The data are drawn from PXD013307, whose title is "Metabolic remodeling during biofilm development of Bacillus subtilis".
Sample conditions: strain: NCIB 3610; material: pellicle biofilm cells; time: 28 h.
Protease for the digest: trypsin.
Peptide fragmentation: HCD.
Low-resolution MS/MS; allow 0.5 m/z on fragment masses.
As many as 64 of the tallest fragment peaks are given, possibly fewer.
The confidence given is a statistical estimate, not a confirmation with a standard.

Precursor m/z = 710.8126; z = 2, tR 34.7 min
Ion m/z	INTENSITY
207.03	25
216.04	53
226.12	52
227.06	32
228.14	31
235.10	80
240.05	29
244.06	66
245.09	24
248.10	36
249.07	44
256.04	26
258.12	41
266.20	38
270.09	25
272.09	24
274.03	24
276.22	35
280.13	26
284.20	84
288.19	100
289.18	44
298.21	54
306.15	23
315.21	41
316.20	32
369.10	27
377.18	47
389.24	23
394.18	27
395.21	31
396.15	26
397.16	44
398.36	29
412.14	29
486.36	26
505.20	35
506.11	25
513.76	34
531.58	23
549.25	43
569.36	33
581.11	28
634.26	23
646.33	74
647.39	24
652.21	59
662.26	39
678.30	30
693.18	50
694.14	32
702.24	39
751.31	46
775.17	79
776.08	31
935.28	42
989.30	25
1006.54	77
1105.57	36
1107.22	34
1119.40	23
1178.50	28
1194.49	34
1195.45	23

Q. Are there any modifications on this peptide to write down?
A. Yes, the following: carbamidomethylation on C5.

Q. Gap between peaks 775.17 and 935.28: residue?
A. The match is cysteine (C) with carbamidomethylation: gap 160.11, residue mass 160.03.

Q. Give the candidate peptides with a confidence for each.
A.
* EWVAC(+57.02)IEEDNR (confident)

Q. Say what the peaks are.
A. 288.19: a2, 775.17: y6, 1006.54: y8, 646.33: b5 or y10(2+), 298.21: b2-H2O, 397.16: b3-H2O, 935.28: y7, 702.24: precursor-H2O(2+), 662.26: y5, 1105.57: y9, 776.08: y6 iso1, 486.36: b4, 272.09: y2-NH3

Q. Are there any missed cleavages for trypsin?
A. The peptide contains none.

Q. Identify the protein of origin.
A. Uncharacterized N-acetyltransferase YfmK (yfmK, O34536), residues 108 to 118.

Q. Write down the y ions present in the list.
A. y5, y6, y7, y8 and y9.